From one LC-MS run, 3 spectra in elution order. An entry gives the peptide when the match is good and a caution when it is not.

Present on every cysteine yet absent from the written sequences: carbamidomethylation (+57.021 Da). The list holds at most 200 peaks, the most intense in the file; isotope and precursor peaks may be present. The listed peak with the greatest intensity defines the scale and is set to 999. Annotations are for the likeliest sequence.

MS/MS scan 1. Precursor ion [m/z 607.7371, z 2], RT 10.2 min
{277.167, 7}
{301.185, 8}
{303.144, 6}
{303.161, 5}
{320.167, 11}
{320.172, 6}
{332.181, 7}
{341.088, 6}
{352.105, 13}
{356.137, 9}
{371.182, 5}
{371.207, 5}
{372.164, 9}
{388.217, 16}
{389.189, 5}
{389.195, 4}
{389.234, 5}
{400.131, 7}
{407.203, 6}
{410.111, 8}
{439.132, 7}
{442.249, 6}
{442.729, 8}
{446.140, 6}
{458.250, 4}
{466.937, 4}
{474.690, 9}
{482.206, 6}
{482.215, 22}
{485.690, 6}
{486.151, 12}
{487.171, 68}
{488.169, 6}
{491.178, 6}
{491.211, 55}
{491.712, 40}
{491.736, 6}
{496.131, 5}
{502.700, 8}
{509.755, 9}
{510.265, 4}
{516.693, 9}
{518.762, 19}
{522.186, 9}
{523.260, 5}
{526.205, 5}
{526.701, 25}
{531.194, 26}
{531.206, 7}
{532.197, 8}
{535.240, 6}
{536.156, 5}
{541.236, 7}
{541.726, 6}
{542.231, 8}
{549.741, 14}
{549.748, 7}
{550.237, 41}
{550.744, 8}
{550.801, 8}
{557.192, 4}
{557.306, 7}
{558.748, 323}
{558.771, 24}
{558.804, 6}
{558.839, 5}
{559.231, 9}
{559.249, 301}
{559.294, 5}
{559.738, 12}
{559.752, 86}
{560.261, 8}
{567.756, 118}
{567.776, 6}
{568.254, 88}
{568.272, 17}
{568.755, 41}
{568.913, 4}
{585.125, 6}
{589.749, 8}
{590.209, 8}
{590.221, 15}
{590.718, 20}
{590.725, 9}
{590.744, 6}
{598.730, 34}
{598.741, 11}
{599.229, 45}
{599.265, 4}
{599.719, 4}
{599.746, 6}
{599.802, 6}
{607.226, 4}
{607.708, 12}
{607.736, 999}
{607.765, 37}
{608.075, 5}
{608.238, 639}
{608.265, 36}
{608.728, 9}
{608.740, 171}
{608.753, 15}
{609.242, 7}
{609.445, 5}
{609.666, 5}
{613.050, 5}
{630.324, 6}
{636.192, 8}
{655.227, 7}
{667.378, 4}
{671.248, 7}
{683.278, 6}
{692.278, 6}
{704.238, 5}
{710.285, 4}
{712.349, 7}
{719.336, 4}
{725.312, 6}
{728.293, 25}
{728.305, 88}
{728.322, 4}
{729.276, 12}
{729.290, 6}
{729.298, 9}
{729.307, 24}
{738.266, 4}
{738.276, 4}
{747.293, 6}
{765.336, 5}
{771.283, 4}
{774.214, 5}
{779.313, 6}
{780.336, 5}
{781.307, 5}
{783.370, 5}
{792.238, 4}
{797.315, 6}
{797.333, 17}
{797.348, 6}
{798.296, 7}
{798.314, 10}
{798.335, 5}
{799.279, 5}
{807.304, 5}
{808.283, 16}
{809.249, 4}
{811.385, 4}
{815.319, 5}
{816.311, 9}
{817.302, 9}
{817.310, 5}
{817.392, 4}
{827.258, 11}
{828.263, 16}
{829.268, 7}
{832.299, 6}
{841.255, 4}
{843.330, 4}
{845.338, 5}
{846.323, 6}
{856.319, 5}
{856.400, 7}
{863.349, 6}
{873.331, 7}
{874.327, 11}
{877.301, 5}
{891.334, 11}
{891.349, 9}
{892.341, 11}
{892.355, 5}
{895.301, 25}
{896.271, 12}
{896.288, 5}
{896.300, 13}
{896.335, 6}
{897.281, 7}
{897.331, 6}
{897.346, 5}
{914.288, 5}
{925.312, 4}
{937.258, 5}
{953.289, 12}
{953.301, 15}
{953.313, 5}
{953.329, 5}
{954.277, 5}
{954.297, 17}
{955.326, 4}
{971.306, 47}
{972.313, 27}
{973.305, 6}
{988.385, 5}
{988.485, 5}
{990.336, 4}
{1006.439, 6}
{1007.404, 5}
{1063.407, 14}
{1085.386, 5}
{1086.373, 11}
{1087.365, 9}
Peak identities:
mz,ion
301.185,y3
303.144,b2-NH3
320.167,b2
341.088,int(PY[Phospho])
356.137,y6-NH3²⁺
388.217,y4
389.195,b3-H3PO4
485.690,b8-H3PO4²⁺
486.151,b7²⁺
487.171,b3
526.205,y8²⁺
558.748,precursor-H3PO4²⁺
598.730,precursor-H2O²⁺
599.229,precursor-NH3²⁺
607.736,precursor²⁺
608.238,precursor²⁺+i
608.740,precursor²⁺+2i
609.242,precursor²⁺+3i
710.285,y6-H2O
728.305,y6
729.276,b5-H3PO4
797.315,y7-H3PO4
809.249,b5-H2O
816.311,b6-H3PO4
817.310,b6-H3PO4+i
827.258,b5
873.331,b7-H3PO4
877.301,y7-H2O
895.301,y7
896.271,b6-H2O
896.300,y7+i
914.288,b6
953.301,b7-H2O
954.297,b7-NH3
971.306,b7
972.313,b7+i
Candidate sequences:
1. YRS[Phospho]PY[Phospho]SGPK (0.99)
Mods: phosphorylation on S3 and phosphorylation on Y5 | Organism: Homo sapiens

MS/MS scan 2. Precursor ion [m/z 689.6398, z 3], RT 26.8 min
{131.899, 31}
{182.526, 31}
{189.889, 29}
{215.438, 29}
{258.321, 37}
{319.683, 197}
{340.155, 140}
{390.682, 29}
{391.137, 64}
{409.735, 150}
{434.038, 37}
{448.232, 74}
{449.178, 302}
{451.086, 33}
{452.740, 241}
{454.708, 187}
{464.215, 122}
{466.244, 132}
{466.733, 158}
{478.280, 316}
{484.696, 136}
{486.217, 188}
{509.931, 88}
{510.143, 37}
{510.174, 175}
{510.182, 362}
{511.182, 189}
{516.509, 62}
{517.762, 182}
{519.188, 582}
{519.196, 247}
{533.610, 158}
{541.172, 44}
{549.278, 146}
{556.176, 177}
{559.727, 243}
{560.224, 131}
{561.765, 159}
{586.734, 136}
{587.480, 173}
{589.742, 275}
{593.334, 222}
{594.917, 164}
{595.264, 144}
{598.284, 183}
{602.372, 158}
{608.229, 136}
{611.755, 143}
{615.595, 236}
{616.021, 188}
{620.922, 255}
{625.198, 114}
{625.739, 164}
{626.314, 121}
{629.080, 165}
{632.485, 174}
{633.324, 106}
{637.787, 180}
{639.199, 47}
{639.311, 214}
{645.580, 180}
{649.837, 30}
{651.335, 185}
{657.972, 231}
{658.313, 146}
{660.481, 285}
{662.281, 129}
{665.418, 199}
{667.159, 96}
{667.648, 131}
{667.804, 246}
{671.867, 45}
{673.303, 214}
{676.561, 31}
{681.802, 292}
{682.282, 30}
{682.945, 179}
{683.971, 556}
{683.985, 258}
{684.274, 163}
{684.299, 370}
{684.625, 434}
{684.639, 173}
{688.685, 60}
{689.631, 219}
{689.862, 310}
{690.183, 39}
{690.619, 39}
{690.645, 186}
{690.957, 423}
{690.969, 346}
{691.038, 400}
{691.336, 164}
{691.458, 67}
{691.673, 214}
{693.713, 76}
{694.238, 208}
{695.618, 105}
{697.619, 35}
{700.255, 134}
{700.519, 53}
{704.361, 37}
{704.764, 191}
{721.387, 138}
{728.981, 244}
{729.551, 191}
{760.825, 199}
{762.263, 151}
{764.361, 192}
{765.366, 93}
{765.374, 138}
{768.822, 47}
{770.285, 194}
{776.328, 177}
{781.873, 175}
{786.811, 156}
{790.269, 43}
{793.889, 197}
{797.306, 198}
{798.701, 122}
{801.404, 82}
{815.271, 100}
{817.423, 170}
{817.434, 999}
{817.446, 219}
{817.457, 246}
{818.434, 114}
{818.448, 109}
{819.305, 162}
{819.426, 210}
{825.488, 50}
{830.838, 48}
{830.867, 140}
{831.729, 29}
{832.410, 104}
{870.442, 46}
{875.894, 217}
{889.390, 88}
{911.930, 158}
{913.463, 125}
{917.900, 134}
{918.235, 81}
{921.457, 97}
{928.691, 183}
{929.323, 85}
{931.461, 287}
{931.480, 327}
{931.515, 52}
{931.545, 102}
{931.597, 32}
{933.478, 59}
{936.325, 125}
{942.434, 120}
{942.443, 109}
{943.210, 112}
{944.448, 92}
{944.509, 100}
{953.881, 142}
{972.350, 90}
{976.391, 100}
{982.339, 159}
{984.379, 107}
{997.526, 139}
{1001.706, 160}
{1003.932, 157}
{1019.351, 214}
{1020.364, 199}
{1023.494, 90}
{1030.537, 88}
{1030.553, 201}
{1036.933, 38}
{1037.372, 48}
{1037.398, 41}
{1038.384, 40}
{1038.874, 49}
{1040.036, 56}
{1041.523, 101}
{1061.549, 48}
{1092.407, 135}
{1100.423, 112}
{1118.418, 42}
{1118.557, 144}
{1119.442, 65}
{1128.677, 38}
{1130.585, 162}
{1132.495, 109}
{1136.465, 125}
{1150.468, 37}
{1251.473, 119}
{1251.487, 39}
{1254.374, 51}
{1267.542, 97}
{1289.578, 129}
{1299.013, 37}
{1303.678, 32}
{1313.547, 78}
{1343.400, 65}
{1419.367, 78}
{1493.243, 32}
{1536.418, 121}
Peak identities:
mz,ion
466.244,y8²⁺
478.280,y4
510.182,b9-H2O²⁺
519.188,b9²⁺
559.727,b10-H2O²⁺
560.224,b10-H2O²⁺+i
598.284,int(PGDQTV)
625.739,b11²⁺
683.971,precursor-NH3³⁺
684.299,precursor-NH3³⁺+i
684.639,precursor-NH3³⁺+2i
786.811,b14-NH3²⁺
790.269,b7-H2O
817.434,y7
818.434,y7+i
931.480,y8
936.325,b8
1019.351,b9-H2O
1030.553,y9
1037.372,b9
1038.384,b9+i
1118.418,b10-H2O
1119.442,b10-NH3
1136.465,b10
Candidate sequences:
1. HY[Phospho]TGPGDQTVNPQNGFVR (0.85)
Mods: phosphorylation on Y2 | Organism: Homo sapiens

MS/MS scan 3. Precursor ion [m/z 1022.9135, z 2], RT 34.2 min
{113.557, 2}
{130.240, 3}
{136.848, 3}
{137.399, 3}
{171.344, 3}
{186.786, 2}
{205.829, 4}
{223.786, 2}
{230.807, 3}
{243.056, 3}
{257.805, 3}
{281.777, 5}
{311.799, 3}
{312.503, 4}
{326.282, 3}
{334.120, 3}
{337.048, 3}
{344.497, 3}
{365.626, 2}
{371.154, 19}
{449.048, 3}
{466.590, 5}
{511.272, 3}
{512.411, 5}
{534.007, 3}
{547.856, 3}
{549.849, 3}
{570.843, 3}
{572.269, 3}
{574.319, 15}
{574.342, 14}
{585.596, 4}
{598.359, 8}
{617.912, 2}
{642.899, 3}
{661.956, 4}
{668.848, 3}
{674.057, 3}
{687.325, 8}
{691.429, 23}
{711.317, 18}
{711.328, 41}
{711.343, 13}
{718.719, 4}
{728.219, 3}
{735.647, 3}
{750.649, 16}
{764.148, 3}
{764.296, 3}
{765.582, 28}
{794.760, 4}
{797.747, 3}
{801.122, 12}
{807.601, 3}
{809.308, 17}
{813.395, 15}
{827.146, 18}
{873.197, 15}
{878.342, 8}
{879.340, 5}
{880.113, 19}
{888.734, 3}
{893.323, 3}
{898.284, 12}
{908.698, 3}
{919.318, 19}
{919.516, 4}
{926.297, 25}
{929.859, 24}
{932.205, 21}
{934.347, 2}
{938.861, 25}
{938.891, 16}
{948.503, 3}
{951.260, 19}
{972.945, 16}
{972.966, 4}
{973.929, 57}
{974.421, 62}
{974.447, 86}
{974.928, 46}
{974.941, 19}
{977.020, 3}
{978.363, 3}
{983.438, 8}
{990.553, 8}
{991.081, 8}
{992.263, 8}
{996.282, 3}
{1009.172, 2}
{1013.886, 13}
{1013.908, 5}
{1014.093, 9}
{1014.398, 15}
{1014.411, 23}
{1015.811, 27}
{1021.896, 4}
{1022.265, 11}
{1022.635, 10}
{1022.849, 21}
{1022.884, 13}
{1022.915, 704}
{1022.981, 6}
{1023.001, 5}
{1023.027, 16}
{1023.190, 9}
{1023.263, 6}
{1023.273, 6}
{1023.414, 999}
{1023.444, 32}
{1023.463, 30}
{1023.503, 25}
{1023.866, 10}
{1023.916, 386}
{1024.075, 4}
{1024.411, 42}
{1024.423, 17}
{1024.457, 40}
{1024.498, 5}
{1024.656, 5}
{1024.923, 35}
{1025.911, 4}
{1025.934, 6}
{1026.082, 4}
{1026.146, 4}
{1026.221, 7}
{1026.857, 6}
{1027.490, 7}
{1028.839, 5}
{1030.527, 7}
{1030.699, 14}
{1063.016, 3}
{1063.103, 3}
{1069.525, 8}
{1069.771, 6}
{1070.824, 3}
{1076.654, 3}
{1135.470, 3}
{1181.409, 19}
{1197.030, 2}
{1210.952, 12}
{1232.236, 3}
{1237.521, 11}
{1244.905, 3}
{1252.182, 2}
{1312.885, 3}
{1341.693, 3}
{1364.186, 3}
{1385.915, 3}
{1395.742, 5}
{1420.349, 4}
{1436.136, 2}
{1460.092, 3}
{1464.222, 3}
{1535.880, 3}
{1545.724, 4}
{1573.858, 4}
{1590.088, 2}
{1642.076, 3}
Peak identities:
mz,ion
371.154,b4
711.328,b8-H3PO4
809.308,b8
878.342,b9-H3PO4
879.340,b9-H3PO4+i
929.859,y15-H2O²⁺
938.861,y15²⁺
973.929,precursor-H3PO4²⁺
1013.908,precursor-H2O²⁺
1014.411,precursor-NH3²⁺
1022.915,precursor²⁺
1069.525,y8
Candidate sequences:
1. APSDT[Phospho]GSLS[Phospho]PPWDQDRR (0.45)
2. APSDTGS[Phospho]LS[Phospho]PPWDQDRR (0.30)
3. APS[Phospho]DTGSLS[Phospho]PPWDQDRR (0.10)
The site of the modification is ambiguous.
Organism: Homo sapiens

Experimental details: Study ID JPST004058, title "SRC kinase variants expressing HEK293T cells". The sample analysed here came from Homo sapiens. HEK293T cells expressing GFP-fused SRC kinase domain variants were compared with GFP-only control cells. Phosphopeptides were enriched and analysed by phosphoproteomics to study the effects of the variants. Recorded for this sample: strain: HEK293T; material: cell lysate; extract: TiO2 phosphopeptide enrichment. The digesting enzyme was trypsin.